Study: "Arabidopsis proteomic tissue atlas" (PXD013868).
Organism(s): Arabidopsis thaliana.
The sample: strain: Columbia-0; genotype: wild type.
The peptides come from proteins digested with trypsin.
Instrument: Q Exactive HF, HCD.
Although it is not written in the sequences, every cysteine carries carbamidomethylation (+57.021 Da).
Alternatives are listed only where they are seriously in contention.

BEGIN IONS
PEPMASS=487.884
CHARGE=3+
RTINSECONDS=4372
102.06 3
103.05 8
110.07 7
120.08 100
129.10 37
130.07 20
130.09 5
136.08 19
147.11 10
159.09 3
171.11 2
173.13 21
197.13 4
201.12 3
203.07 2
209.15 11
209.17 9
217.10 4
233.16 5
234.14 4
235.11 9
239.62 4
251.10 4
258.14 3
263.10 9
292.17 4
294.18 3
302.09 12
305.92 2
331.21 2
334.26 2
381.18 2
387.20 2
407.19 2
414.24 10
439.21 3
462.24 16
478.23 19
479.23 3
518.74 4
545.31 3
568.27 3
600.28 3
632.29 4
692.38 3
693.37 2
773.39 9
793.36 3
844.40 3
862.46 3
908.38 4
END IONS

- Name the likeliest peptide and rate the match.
  FDYKDWEPM(ox)SK - 99%

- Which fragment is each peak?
  - y(1), 147.11
- y(2), 234.14
- y(3), 381.18
- y(4), 478.23
- y(4)++, 239.62
- y(6), 793.36
- y(7), 908.38
- y(8)++, 518.74
- y(9)++, 600.28
- b(2), 263.10
- y(1)-H2O, 129.10
- y(1)-NH3, 130.09
- y(4)-CH4SO, 414.24
- a(2), 235.11
- internal-YK, 292.17
- internal-DYK, 407.19
- immonium E, 102.06
- immonium F, 120.08
- immonium Y, 136.08
- immonium W, 159.09

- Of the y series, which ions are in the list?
  y1, y2, y3, y4, y6, y7, y8 and y9.

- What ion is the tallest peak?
  The peak at m/z 120.08 is immonium F: the immonium ion of phenylalanine.